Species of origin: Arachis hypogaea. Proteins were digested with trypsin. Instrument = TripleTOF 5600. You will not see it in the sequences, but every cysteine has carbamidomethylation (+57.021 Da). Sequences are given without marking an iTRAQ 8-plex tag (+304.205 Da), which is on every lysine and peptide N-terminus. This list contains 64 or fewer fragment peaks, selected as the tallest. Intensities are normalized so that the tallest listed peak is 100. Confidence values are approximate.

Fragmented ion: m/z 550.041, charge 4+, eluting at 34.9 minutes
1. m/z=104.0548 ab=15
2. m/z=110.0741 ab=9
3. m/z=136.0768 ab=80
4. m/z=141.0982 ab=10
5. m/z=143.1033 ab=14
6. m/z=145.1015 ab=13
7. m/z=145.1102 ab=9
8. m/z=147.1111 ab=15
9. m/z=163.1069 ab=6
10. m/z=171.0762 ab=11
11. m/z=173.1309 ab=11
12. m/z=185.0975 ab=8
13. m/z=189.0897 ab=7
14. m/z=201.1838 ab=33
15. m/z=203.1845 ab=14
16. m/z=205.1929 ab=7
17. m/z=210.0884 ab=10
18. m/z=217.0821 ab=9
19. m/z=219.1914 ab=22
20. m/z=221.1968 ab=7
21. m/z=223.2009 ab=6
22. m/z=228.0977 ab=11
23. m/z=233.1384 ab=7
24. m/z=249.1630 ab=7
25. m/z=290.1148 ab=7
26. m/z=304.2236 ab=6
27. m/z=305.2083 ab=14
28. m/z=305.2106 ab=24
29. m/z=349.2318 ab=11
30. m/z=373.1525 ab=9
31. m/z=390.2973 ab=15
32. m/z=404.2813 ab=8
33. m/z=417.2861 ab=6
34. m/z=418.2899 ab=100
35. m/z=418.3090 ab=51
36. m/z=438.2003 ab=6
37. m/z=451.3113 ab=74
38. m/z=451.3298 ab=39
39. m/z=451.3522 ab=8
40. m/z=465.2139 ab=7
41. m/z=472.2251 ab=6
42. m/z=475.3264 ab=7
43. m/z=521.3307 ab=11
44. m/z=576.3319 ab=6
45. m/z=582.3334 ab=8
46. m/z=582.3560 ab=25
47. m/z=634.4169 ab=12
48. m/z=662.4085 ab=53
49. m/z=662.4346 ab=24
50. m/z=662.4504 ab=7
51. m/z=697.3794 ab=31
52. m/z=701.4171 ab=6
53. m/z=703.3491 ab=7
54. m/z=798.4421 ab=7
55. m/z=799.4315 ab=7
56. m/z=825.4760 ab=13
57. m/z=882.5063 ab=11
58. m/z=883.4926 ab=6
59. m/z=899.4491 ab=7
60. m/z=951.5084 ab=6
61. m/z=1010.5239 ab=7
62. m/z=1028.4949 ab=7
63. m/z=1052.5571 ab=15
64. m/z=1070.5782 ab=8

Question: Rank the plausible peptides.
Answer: IMLYGSTVETTDMK (prob. 99%)

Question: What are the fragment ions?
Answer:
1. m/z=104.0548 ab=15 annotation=immonium M
2. m/z=110.0741 ab=9 annotation=?
3. m/z=136.0768 ab=80 annotation=immonium Y
4. m/z=141.0982 ab=10 annotation=?
5. m/z=143.1033 ab=14 annotation=?
6. m/z=145.1015 ab=13 annotation=?
7. m/z=145.1102 ab=9 annotation=?
8. m/z=147.1111 ab=15 annotation=?
9. m/z=163.1069 ab=6 annotation=?
10. m/z=171.0762 ab=11 annotation=?
11. m/z=173.1309 ab=11 annotation=?
12. m/z=185.0975 ab=8 annotation=?
13. m/z=189.0897 ab=7 annotation=?
14. m/z=201.1838 ab=33 annotation=?
15. m/z=203.1845 ab=14 annotation=?
16. m/z=205.1929 ab=7 annotation=?
17. m/z=210.0884 ab=10 annotation=?
18. m/z=217.0821 ab=9 annotation=internal TD
19. m/z=219.1914 ab=22 annotation=?
20. m/z=221.1968 ab=7 annotation=?
21. m/z=223.2009 ab=6 annotation=?
22. m/z=228.0977 ab=11 annotation=?
23. m/z=233.1384 ab=7 annotation=?
24. m/z=249.1630 ab=7 annotation=?
25. m/z=290.1148 ab=7 annotation=?
26. m/z=304.2236 ab=6 annotation=?
27. m/z=305.2083 ab=14 annotation=?
28. m/z=305.2106 ab=24 annotation=whole tag
29. m/z=349.2318 ab=11 annotation=?
30. m/z=373.1525 ab=9 annotation=?
31. m/z=390.2973 ab=15 annotation=a1
32. m/z=404.2813 ab=8 annotation=?
33. m/z=417.2861 ab=6 annotation=?
34. m/z=418.2899 ab=100 annotation=b1
35. m/z=418.3090 ab=51 annotation=?
36. m/z=438.2003 ab=6 annotation=?
37. m/z=451.3113 ab=74 annotation=y1
38. m/z=451.3298 ab=39 annotation=?
39. m/z=451.3522 ab=8 annotation=?
40. m/z=465.2139 ab=7 annotation=internal MLYG
41. m/z=472.2251 ab=6 annotation=?
42. m/z=475.3264 ab=7 annotation=?
43. m/z=521.3307 ab=11 annotation=a2
44. m/z=576.3319 ab=6 annotation=?
45. m/z=582.3334 ab=8 annotation=?
46. m/z=582.3560 ab=25 annotation=y2
47. m/z=634.4169 ab=12 annotation=a3
48. m/z=662.4085 ab=53 annotation=b3
49. m/z=662.4346 ab=24 annotation=?
50. m/z=662.4504 ab=7 annotation=?
51. m/z=697.3794 ab=31 annotation=y3
52. m/z=701.4171 ab=6 annotation=?
53. m/z=703.3491 ab=7 annotation=?
54. m/z=798.4421 ab=7 annotation=y4
55. m/z=799.4315 ab=7 annotation=?
56. m/z=825.4760 ab=13 annotation=b4
57. m/z=882.5063 ab=11 annotation=b5
58. m/z=883.4926 ab=6 annotation=?
59. m/z=899.4491 ab=7 annotation=?
60. m/z=951.5084 ab=6 annotation=b6-H2O
61. m/z=1010.5239 ab=7 annotation=y6-H2O
62. m/z=1028.4949 ab=7 annotation=y6
63. m/z=1052.5571 ab=15 annotation=b7-H2O
64. m/z=1070.5782 ab=8 annotation=b7

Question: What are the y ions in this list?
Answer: y1, y2, y3, y4 and y6.

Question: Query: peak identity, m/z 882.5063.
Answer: m/z 882.5063 corresponds to b5, i.e. the first 5 residues (IMLYG), charge 1+.